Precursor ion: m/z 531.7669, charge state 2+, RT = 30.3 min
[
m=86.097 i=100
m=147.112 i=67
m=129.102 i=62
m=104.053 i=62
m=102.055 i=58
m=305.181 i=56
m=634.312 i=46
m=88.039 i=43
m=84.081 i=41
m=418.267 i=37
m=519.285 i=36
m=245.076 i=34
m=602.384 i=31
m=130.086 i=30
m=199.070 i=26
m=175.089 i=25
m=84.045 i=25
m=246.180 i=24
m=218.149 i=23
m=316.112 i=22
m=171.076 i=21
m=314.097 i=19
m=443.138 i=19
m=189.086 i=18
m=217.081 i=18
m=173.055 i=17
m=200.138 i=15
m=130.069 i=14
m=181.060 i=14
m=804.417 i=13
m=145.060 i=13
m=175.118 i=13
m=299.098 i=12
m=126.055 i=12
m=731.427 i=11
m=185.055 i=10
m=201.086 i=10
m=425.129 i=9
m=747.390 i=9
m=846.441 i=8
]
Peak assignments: y1+ = 147.112, y2+ = 218.149, y3+ = 305.181, y4+ = 418.267, y6+ = 602.384, y7+ = 731.427, b2+ = 217.081, y1-H2O+ = 129.102, y1-NH3+ = 130.086, y2-H2O+ = 200.138, b2-H2O+ = 199.070, b3-H2O+ = 314.097, b4-H2O+ = 443.138, a1+ = 102.055, a2+ = 189.086, int. EA = 201.086, int. DE = 245.076, int. DEA = 316.112, Imm-E-H2O = 84.045, Imm-K-NH3 = 84.081, Imm-L/I = 86.097, Imm-D = 88.039
Plausible peptides:
  ESDEALLSAK (confidence 99%)
Modifications: none | Molecular formula: C44H75N11O19 | Mass error: -4.5 ppm | Backbone bonds with an ion: 7 of 9 | Source protein: YhdP central domain-containing protein (NITMOv2_3250, A0A0K2GFA7) | Protein positions: 76-85 | Order not shown by the fragments: E1-S2, A5-L6

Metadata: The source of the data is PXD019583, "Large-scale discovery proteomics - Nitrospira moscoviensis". Sampled organism(s): Nitrospira moscoviensis. Deep discovery proteomics of the nitrite-oxidizing bacterium Nitrospira moscoviensis grown on nitrite in a membrane bioreactor, to confirm expression of a genome-scale metabolic model. A soluble/whole-cell protein digest was split into 8 high pH reversed-phase fractions, and a membrane protein fraction was digested with five protease schemes; each was injected in duplicate. Conditions of this sample: run type: fraction series; strain: M-1; genome: NZ_CP011801.1; material: cells; medium: NOB mineral salts medium with nitrite; setting: membrane bioreactor, steady state; extract: soluble protein fraction, high pH reversed-phase fractionated; fraction: high pH fraction 1. Digestion was done with trypsin. Mass spectrometer used: Q Exactive.